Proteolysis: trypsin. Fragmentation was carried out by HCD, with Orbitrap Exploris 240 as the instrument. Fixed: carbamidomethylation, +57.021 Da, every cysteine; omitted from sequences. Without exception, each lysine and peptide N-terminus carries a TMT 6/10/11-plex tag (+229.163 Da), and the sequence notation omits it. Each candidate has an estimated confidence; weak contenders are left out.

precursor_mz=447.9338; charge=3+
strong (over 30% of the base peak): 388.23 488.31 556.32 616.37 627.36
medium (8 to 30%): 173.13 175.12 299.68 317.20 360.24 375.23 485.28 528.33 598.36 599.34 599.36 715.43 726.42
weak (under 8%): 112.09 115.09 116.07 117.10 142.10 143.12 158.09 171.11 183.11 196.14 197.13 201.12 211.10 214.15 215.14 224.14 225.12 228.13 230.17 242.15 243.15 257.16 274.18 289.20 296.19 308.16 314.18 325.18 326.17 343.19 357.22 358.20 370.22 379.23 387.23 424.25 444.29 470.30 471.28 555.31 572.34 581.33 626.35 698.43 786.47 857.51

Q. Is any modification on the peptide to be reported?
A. No reportable modification.

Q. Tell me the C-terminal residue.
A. Arginine, R.

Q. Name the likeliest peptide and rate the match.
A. SAPAAVQLTVR [very strong]

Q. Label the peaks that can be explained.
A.
| m/z | ion |
|---|---|
| 556.32 | b4 |
| 627.36 | b5 |
| 388.23 | b2 |
| 616.37 | y5 |
| 488.31 | y4 |
| 175.12 | y1 |
| 528.33 | a4 |
| 375.23 | y3 |
| 599.36 | a5 |
| 715.43 | y6 |
| 317.20 | b1 |
| 599.34 | y5-NH3 |
| 360.24 | a2 |
| 726.42 | b6 |
| 598.36 | y5-H2O |
| 299.68 | y5-H2O²⁺ |
| 173.13 | TV-CO internal |
| 485.28 | b3 |
| 257.16 | y2-NH3 |
| 274.18 | y2 |
| 197.13 | LT-H2O internal |
| 158.09 | y1-NH3 |
| 230.17 | cleaved tag |
| 143.12 | AV-CO internal |
| 201.12 | TV internal |
| 214.15 | QL-CO internal |
| 786.47 | y7 |
| 358.20 | y3-NH3 |
| 228.13 | VQ internal |
| 470.30 | y4-H2O |
| 242.15 | QL internal |
| 325.18 | QLT-H2O internal |
| 215.14 | LT internal |
| 471.28 | y4-NH3 |
| 698.43 | a6 |
| 289.20 | a1 |
| 171.11 | AV internal |
| 343.19 | QLT internal |
| 370.22 | b2-H2O |
| 357.22 | y3-H2O |
| 112.09 | immonium R-NH3 |
| 857.51 | y8 |
| 183.11 | TV-H2O internal |

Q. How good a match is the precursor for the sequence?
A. Calculated m/z 447.9399 implies an error of -13.6 ppm.

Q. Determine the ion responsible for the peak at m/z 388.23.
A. What appears at m/z 388.23 is b2, namely the first 2 residues (SA), charge 1+.

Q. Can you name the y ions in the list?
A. y1, y2, y3, y4, y5, y6, y7 and y8.